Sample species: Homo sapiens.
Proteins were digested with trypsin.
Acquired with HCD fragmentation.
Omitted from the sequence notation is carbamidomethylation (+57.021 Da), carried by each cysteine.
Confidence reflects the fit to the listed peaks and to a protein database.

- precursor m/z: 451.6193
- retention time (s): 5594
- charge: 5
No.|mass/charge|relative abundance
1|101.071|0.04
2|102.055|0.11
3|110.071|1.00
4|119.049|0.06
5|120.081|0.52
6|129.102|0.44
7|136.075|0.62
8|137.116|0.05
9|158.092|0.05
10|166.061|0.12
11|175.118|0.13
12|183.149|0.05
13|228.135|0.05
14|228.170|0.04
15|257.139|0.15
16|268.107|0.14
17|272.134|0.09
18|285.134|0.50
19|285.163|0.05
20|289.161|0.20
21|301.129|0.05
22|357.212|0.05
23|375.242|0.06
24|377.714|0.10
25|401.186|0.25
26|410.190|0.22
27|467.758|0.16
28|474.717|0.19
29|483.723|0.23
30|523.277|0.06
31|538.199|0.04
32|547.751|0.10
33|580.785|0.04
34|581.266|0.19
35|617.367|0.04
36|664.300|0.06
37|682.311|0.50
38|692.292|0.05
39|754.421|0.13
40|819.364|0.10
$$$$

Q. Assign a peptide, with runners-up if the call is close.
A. KVELFHYQDGAFHTEYNR
Confidence: very strong, 99%

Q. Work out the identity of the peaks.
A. 101.071 is Imm-Q, 102.055 is Imm-E, 110.071 is Imm-H, 120.081 is Imm-F, 136.075 is Imm-Y, 158.092 is y1-NH3, 175.118 is y1, 228.170 is b2, 257.139 is int. FH-CO, 272.134 is y2-NH3, 285.134 is int. FH, 289.161 is y2, 301.129 is int. HY, 357.212 is b3, 377.714 is b6²⁺, 401.186 is y6-H2O²⁺, 410.190 is y6²⁺, 474.717 is y7-H2O²⁺, 483.723 is y7²⁺, 523.277 is b8²⁺, 547.751 is y9²⁺, 580.785 is b9²⁺, 581.266 is y4, 617.367 is b5, 664.300 is y5-H2O, 682.311 is y5, 754.421 is b6, 819.364 is y6

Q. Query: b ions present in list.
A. b2, b3, b5, b6, b8 and b9.

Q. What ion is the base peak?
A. The annotation at m/z 110.071 is Imm-H, which stands for the immonium ion of histidine.

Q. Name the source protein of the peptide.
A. Protein disulfide-isomerase A5 (PDIA5, Q14554), residues 107 to 124.

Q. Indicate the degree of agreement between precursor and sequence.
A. Against the calculated m/z of 451.6193, the error is -0.1 ppm.